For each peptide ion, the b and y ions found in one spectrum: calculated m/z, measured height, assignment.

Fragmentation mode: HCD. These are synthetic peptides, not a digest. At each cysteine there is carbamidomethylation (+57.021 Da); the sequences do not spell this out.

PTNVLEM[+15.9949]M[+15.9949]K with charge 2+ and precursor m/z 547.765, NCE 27
147.113	50	y1
199.108	679	b2
294.148	80	y2
313.151	490	b3
412.219	500	b4
441.184	240	y3
448.714	30	y7 2+
499.238	90	y8 2+
525.303	170	b5
570.226	470	y4
654.346	80	b6
683.310	999	y5
782.379	320	y6
801.381	30	b7
896.422	989	y7
948.417	20	b8
997.469	569	y8

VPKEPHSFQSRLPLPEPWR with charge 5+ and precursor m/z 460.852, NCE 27
175.119	60	y1
197.128	20	b2
229.629	190	y3 2+
230.131	40	b6 3+
342.677	80	y5 2+
344.692	30	b6 2+
361.198	80	y2
431.895	60	b11 3+
454.266	60	b4
458.251	799	y3
460.258	120	y11 3+
469.589	450	b12 3+
501.940	220	b13 3+
525.772	20	b9 2+
539.635	999	b14 3+
569.288	70	b10 2+
587.294	40	y4
615.000	20	b16 3+
647.339	10	b11 2+
684.346	60	y5
703.881	50	b12 2+
808.949	30	b14 2+

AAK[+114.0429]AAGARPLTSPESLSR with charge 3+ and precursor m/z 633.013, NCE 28
143.081	20	b2
175.119	10	y1
344.685	20	y6 2+
385.219	230	b3
456.257	70	b4
462.267	20	y4
527.294	30	b5
621.844	20	y11 2+
657.362	20	y12 2+
685.873	260	y13 2+
688.362	40	y6
721.392	529	y14 2+
756.910	999	y15 2+
775.394	20	y7
876.442	20	y8
877.979	150	y16 2+
913.498	10	y17 2+
1086.579	30	y10

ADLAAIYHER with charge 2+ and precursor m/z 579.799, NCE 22
175.119	100	y1
187.071	80	b2
300.155	539	b3
359.188	20	y5 2+
371.193	410	b4
394.706	170	y6 2+
430.225	410	y7 2+
441.220	280	y3
442.230	549	b5
486.767	999	y8 2+
544.280	180	y9 2+
555.314	270	b6
604.284	969	y4
717.368	669	y5
718.377	250	b7
788.405	829	y6
855.436	70	b8
859.442	440	y7
972.526	70	y8
984.479	70	b9
1087.553	10	y9

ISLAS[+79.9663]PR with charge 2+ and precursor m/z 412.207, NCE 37
175.119	539	y1
201.123	999	b2
272.172	949	y2
439.170	30	y3
510.207	40	y4
710.323	60	y6

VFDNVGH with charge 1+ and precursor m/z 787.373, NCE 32
156.077	699	y1
213.098	999	y2
247.144	210	b2
312.167	260	y3
362.171	210	b3
426.210	160	y4
476.214	420	b4
541.237	200	y5
575.282	130	b5
688.305	130	y6

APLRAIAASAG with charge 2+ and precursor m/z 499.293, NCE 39
147.076	889	y2
169.097	140	b2
234.108	180	y3
282.181	30	b3
305.146	20	y4
311.705	330	b6 2+
347.224	210	b7 2+
382.742	30	b8 2+
426.259	30	b9 2+
438.282	310	b4
509.319	270	b5
622.404	649	b6
693.441	999	b7
716.405	30	y8
764.478	699	b8
829.489	70	y9
851.510	450	b9
926.542	30	y10

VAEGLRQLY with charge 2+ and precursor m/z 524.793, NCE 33
171.113	470	b2
182.081	250	y1
295.165	30	y2
300.155	40	b3
357.177	10	b4
377.714	40	b7 2+
579.325	130	y4
626.362	60	b6
692.409	80	y5
749.430	699	y6
754.421	180	b7
867.505	130	b8
878.473	999	y7
949.510	679	y8

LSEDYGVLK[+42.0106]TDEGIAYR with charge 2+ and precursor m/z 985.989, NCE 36
175.119	250	y1
201.123	140	b2
338.182	100	y2
409.219	210	y3
445.193	120	b4
522.303	60	y4
579.325	340	y5
708.367	649	y6
823.394	190	y7
924.442	559	y8
1094.548	599	y9
1207.632	999	y10
1306.700	170	y11
1363.722	490	y12
1526.785	100	y13
1641.812	30	y14

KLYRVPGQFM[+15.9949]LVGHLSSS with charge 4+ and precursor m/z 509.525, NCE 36
106.050	579	y1
193.082	160	y2
242.186	40	b2
280.114	20	y3
314.855	20	b8 3+
343.677	10	y7 2+
393.198	10	y4
407.750	80	b7 2+
412.890	40	b10 3+
471.780	869	b8 2+
530.257	50	y5
545.314	999	b9 2+
548.301	150	b14 3+
561.351	20	b4
585.996	30	b15 3+
587.278	240	y6
615.006	40	b16 3+
618.832	470	b10 2+
660.419	40	b5
675.374	130	b11 2+
686.347	170	y7
724.908	30	b12 2+
753.419	60	b13 2+
799.431	100	y8
821.948	40	b14 2+
942.552	70	b8
1089.620	20	b9

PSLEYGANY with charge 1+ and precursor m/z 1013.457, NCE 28
182.081	10	y1
185.092	160	b2
296.124	160	y2
298.176	250	b3
367.161	50	y3
424.183	70	y4
427.219	999	b4
587.246	410	y5
590.282	539	b5
647.304	170	b6
716.289	90	y6
718.341	450	b7
829.373	30	y7
832.384	310	b8
916.405	10	y8